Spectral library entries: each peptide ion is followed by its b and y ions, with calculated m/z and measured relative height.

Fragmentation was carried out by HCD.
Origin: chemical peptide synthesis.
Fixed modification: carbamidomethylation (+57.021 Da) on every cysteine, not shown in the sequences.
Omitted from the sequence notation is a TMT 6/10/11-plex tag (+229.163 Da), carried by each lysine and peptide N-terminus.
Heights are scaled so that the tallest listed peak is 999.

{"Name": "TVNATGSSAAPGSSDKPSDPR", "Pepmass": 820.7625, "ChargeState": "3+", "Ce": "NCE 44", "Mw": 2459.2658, "m_z": [175.12, 272.17, 331.22, 430.29, 544.33, 615.37, 716.41, 773.44, 860.47, 947.50, 1018.54, 1089.57], "I": [370, 999, 130, 70, 130, 90, 40, 50, 40, 50, 40, 30], "ion": ["y1", "y2", "b1", "b2", "b3", "b4", "b5", "b6", "b7", "b8", "b9", "b10"]}

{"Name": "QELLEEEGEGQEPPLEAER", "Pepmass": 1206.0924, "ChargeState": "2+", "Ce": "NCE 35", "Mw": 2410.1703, "m_z": [175.12, 304.16, 358.23, 375.20, 487.27, 504.24, 600.36, 617.33, 713.44, 811.43, 842.48, 940.47, 971.52, 1068.53, 1100.57, 1125.55, 1157.59, 1254.60, 1286.63, 1311.62, 1343.65, 1440.66, 1471.71, 1569.70, 1600.75, 1698.75, 1811.83, 1924.91], "I": [254, 32, 285, 190, 539, 63, 380, 16, 301, 999, 285, 63, 190, 16, 174, 206, 63, 32, 127, 206, 48, 127, 95, 127, 190, 111, 111, 32], "ion": ["y1", "y2", "b1", "y3", "b2", "y4", "b3", "y5", "b4", "y7", "b5", "y8", "b6", "y9", "b7", "y10", "b8", "y11", "b9", "y12", "b10", "y13", "b11", "y14", "b12", "y15", "y16", "y17"]}

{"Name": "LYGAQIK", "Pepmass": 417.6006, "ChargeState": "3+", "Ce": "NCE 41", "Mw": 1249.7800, "m_z": [343.25, 376.28, 489.36, 506.32, 563.34, 617.42, 634.38, 762.43], "I": [170, 999, 450, 370, 300, 80, 90, 10], "ion": ["b1", "y1", "y2", "b2", "b3", "y3", "b4", "b5"]}

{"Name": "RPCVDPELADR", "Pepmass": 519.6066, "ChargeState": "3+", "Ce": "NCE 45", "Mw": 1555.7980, "m_z": [175.12, 193.64, 242.17, 290.15, 322.18, 350.68, 361.18, 371.72, 386.27, 429.23, 474.27, 477.76, 483.32, 542.28, 598.82, 603.31, 643.35, 700.36, 742.42, 815.39, 857.45, 914.46, 1074.49, 1083.55, 1171.54], "I": [889, 60, 70, 50, 100, 20, 110, 50, 80, 999, 300, 100, 260, 190, 20, 120, 20, 679, 20, 30, 130, 10, 10, 40, 20], "ion": ["y1", "b1(2+)", "b2(2+)", "y2", "b3(2+)", "y6(2+)", "y3", "b4(2+)", "b1", "b5(2+)", "y4", "b6(2+)", "b2", "b7(2+)", "b8(2+)", "y5", "b3", "y6", "b4", "y7", "b5", "y8", "y9", "b7", "y10"]}

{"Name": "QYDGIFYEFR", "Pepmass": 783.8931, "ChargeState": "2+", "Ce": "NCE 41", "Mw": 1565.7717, "m_z": [175.12, 322.19, 358.23, 451.23, 521.29, 614.29, 636.32, 693.34, 761.36, 806.42, 931.47, 953.49, 1046.49, 1116.56, 1209.56, 1245.60, 1392.67], "I": [719, 999, 539, 40, 150, 60, 559, 669, 100, 719, 999, 380, 80, 50, 170, 100, 80], "ion": ["y1", "y2", "b1", "y3", "b2", "y4", "b3", "b4", "y5", "b5", "y7", "b6", "y8", "b7", "y9", "b8", "b9"]}

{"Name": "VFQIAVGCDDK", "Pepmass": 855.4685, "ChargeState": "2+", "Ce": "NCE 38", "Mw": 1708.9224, "m_z": [329.24, 376.28, 476.31, 491.30, 604.37, 606.33, 717.45, 766.36, 788.49, 823.38, 887.56, 922.45, 944.58, 993.49, 1104.61, 1106.57, 1219.63, 1234.63, 1334.66, 1381.70], "I": [869, 999, 420, 450, 769, 90, 350, 80, 400, 400, 150, 170, 40, 270, 10, 100, 40, 40, 40, 80], "ion": ["b1", "y1", "b2", "y2", "b3", "y3", "b4", "y4", "b5", "y5", "b6", "y6", "b7", "y7", "b8", "y8", "b9", "y9", "b10", "y10"]}